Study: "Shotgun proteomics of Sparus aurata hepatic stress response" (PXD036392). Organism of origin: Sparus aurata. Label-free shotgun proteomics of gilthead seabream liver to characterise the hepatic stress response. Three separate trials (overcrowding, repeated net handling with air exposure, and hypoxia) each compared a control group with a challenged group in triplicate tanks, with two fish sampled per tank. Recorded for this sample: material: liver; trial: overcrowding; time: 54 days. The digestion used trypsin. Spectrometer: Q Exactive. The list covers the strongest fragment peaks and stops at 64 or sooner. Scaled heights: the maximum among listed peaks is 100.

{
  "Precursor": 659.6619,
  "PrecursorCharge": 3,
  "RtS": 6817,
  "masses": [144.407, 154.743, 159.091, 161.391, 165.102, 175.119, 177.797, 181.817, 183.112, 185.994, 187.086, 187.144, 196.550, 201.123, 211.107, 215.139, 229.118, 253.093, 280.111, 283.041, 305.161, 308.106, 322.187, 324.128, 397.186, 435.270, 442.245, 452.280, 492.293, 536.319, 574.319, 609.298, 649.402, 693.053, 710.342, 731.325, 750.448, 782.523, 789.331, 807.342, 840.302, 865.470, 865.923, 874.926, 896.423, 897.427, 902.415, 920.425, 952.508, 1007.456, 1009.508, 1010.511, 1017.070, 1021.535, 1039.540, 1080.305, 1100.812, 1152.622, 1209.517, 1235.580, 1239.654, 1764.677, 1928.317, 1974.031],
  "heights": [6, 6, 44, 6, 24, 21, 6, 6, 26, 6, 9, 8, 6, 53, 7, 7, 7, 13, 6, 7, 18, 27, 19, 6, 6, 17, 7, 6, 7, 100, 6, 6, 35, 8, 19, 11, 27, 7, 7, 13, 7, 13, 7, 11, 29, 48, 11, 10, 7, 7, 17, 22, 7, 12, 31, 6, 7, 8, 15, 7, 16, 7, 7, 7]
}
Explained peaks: 175.12 y(1) | 322.19 y(2) | 435.27 y(3) | 536.32 y(4) | 649.40 y(5) | 750.45 y(6) | 865.47 y(7) | 952.51 y(8) | 1039.54 y(9) | 1152.62 y(10) | 1239.65 y(11) | 874.93 y(15)++ | 229.12 b(2) | 305.16 y(2)-NH3 | 1021.54 y(9)-H2O | 865.92 y(15)-H2O++ | 211.11 b(2)-H2O | 397.19 b(3)-H2O | 807.34 b(7)-H2O | 920.43 b(8)-H2O | 1007.46 b(9)-H2O | 1209.52 b(11)-H2O | 201.12 a(2) | 187.14 internal TI-CO | 215.14 internal TI | 253.09 internal DH | 324.13 internal ADH | 159.09 W immonium
Putative peptide: EVWADHSISSDTITLFR
Probability: 0.99
Alternatives: none
Modified residues: none; Formula: C88H133N23O29; Monoisotopic mass: 1975.9640 Da; Error: -0.0 ppm; Share of listed intensity explained: 57%; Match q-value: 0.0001; Protein's organism: Sparus aurata; Observed mass: 1975.964 Da; Residues the ladder does not order: E1-V2, W3-H6